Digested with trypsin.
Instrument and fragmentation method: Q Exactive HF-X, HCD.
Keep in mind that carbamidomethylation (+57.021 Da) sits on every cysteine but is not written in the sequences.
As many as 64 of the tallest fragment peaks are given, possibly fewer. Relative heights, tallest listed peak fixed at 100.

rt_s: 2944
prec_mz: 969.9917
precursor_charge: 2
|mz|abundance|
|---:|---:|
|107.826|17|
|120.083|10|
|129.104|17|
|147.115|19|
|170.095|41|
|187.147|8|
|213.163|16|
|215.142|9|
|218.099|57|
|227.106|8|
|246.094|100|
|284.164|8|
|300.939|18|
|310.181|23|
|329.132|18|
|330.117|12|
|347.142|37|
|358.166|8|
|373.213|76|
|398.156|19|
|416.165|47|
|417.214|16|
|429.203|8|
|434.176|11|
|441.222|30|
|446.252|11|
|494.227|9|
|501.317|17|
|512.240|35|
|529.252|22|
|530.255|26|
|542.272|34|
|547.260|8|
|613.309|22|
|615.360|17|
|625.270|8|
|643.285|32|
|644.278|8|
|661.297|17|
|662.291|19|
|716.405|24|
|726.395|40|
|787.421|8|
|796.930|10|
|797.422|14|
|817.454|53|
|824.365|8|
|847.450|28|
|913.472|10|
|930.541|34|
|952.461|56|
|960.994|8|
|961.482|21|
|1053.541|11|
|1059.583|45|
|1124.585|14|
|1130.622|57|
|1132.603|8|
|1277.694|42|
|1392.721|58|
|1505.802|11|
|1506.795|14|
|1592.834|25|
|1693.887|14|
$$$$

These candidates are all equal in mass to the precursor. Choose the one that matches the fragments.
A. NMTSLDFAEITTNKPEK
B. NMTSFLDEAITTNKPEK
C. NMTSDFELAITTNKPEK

Candidate A. Series b and y, matched ions: 18 for A, 13 for B and 12 for C.

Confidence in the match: firm, 99%
Annotation: 120.083: F immonium, 129.104: y1-H2O, 147.115: y1, 187.147: int. IT-CO, 215.142: int. IT, 218.099: a2, 227.106: int. PE, 246.094: b2, 329.132: b3-H2O, 330.117: b3-NH3, 347.142: b3, 373.213: y3, 416.165: b4-H2O, 434.176: b4, 529.252: b5-H2O, 547.260: b5, 615.360: y5, 644.278: b6-H2O, 662.291: b6, 716.405: y6, 796.930: y14++, 817.454: y7, 847.450: y15++, 930.541: y8, 960.994: precursor-H2O++, 961.482: precursor-NH3++, 1059.583: y9, 1130.622: y10, 1277.694: y11, 1392.721: y12, 1505.802: y13, 1506.795: y13 isotope, 1592.834: y14, 1693.887: y15